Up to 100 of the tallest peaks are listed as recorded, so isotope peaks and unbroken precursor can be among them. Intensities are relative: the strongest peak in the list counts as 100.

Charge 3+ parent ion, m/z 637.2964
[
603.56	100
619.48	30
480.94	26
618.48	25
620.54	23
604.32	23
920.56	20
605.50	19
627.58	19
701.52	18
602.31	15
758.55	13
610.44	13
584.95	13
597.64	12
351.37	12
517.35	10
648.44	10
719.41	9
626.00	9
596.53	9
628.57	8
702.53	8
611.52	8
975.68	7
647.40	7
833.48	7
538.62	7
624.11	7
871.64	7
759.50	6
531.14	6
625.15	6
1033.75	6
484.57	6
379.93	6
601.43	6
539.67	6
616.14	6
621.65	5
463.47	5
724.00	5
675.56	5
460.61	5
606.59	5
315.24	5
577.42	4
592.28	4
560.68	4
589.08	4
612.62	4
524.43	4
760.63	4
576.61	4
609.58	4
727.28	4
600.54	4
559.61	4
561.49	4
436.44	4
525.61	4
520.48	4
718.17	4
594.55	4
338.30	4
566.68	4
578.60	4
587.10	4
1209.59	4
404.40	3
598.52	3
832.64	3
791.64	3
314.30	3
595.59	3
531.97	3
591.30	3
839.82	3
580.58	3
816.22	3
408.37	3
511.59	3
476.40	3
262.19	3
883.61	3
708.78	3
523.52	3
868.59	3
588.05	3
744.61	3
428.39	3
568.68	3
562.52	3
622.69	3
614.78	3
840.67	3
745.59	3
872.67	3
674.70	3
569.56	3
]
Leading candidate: SC[+71.0371]DVTSNTC[+57.0215]LGPSIQTR
Confidence: 40%
Observed mass: 1908.867 Da
Assigned peaks: [(262.19, "b2"), (351.37, "y6++"), (404.40, "y3"), (476.40, "b4"), (517.35, "y4"), (596.53, "b11-H2O++"), (701.52, "y6"), (702.53, "y6 iso1"), (758.55, "y7"), (759.50, "y7 iso1"), (871.64, "y8"), (872.67, "y8 iso1"), (1209.59, "b11")]

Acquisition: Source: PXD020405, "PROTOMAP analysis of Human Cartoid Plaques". Species: Homo sapiens. The sample: material: carotid atherosclerotic plaque tissue; clinical group: carotid atherosclerosis; method: SDS-PAGE in-gel tryptic digest, label-free LC-MS/MS; fraction: gel band 1. Enzyme: trypsin. The peptide ions were fragmented by CID. Fragments were measured at unit resolution, so match them within 0.5 m/z.